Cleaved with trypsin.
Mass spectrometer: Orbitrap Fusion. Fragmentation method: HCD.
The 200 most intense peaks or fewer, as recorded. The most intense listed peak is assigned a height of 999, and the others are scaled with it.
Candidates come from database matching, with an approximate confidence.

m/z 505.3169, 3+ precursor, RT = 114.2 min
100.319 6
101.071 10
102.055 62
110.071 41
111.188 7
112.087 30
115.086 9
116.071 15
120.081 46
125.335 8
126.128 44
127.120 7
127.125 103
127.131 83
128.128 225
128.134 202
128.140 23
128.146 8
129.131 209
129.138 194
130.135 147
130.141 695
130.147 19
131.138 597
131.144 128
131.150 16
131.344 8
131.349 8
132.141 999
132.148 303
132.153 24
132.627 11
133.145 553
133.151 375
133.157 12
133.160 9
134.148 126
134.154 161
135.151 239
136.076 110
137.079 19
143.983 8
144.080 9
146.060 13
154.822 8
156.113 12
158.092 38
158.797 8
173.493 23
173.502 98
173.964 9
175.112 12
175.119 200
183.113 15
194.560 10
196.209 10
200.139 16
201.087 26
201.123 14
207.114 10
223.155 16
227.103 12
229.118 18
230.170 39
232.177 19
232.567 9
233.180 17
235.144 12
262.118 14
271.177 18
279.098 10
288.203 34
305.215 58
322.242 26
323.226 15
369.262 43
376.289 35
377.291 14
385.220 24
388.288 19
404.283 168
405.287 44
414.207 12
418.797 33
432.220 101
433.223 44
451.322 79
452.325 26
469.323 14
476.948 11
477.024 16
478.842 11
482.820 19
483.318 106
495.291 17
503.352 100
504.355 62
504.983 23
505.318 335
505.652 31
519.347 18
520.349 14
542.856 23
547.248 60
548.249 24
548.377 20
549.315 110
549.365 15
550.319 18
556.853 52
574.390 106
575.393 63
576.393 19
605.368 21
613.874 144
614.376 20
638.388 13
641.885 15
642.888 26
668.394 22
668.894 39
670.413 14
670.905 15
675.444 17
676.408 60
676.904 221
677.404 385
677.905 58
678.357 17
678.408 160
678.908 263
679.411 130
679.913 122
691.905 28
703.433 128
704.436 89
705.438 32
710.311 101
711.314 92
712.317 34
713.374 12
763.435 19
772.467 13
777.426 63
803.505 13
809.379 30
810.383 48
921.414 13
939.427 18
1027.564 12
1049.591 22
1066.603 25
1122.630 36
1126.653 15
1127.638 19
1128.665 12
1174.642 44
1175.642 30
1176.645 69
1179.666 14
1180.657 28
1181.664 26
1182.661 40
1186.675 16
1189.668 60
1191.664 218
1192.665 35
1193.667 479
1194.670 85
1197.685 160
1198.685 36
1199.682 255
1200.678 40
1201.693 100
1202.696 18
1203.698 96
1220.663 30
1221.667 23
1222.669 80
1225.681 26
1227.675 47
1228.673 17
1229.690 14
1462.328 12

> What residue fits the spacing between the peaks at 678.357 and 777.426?
For a gap of 99.069, the match is valine (V), with residue mass 99.068.

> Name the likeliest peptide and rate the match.
[+304.2071]-K[+304.2071]VEFNIR
Confidence: 0.99

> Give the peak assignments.
102.055 is imm(E) | 112.087 is imm(R-NH3) | 120.081 is imm(F) | 126.128 is tag reporter | 127.120 is tag reporter | 127.125 is tag reporter | 127.131 is tag reporter | 128.128 is tag reporter | 128.134 is tag reporter | 128.140 is tag reporter | 129.131 is tag reporter | 129.138 is tag reporter | 130.135 is tag reporter | 130.141 is tag reporter | 130.147 is tag reporter | 131.138 is tag reporter | 131.144 is tag reporter | 131.150 is tag reporter | 132.141 is tag reporter | 132.148 is tag reporter | 132.153 is tag reporter | 133.145 is tag reporter | 133.151 is tag reporter | 133.157 is tag reporter | 134.148 is tag reporter | 134.154 is tag reporter | 135.151 is tag reporter | 158.092 is y1-NH3 | 175.119 is y1 | 271.177 is y2-NH3 | 288.203 is y2 | 305.215 is tag ion | 369.262 is b1++ | 385.220 is y3-NH3 | 418.797 is b2++ | 483.318 is b3++ | 505.318 is precursor+++ | 505.652 is precursor+++ M+1 | 549.315 is y4 | 550.319 is y4 M+1 | 556.853 is b4++ | 613.874 is b5++ | 614.376 is b5++ M+1 | 670.413 is b6++ | 678.357 is y5 | 777.426 is y6